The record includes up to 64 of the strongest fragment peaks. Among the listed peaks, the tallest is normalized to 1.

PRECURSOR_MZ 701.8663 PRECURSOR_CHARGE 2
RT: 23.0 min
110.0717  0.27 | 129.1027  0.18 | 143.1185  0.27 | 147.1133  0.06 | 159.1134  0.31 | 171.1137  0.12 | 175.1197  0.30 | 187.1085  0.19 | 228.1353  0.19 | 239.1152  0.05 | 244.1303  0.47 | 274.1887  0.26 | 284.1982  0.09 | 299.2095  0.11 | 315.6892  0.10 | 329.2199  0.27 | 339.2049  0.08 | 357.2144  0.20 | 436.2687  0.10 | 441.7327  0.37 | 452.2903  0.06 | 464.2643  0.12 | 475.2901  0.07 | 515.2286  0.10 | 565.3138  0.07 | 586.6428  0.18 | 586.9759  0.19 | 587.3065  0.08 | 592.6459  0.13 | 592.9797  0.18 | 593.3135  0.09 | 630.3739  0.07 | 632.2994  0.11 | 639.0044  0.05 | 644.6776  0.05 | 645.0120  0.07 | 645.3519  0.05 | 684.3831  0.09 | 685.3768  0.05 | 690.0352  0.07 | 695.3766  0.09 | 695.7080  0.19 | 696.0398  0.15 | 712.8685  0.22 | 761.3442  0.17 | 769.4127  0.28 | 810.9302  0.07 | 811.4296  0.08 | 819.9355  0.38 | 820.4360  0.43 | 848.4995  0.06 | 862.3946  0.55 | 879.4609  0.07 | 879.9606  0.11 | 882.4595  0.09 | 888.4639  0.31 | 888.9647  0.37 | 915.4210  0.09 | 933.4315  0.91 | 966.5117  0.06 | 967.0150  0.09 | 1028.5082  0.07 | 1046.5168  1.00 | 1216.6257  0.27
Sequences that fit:
  SVGILATENEDVR | 99%
PTMs: none | Chemical formula: C58H99N17O23 | Monoisotopic mass: 1401.7100 Da | Bonds covered: 9 of 12 | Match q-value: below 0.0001 | Measured neutral mass: 1401.718 Da | Order not fixed by the main ion series: S1-V2, N9-D11
Peaks accounted for:
y(1): 175.1197
y(2): 274.1887
y(5): 632.2994
y(6): 761.3442
y(7): 862.3946
y(8): 933.4315
y(9): 1046.5168
y(11): 1216.6257
b(2): 187.1085
b(3): 244.1303
b(4): 357.2144
y(8)-H2O: 915.4210
y(9)-H2O: 1028.5082
b(4)-H2O: 339.2049
b(5)-H2O: 452.2903
a(2): 159.1134
a(4): 329.2199
int. GIL: 284.1982
Probably co-isolated: GLGVHTLGILSGDHDEAVRR, 3+, precursor 701.38. Ions: b(2) 171.1137, b(3) 228.1353, b(5) 464.2643, b(6) 565.3138, y(5) 630.3739, b(9) 848.4995, y(7) 882.4595

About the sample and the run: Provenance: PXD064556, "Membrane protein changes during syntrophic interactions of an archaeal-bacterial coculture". Species listed for the study: Nitratidesulfovibrio vulgaris str. Hildenborough and Methanococcus maripaludis S2. The sample: material: whole cells; medium: CCMA medium, anaerobic, 37 °C; time: stationary phase. The digestion used trypsin. Instrument used: Orbitrap Exploris 480. Fragmentation used: HCD.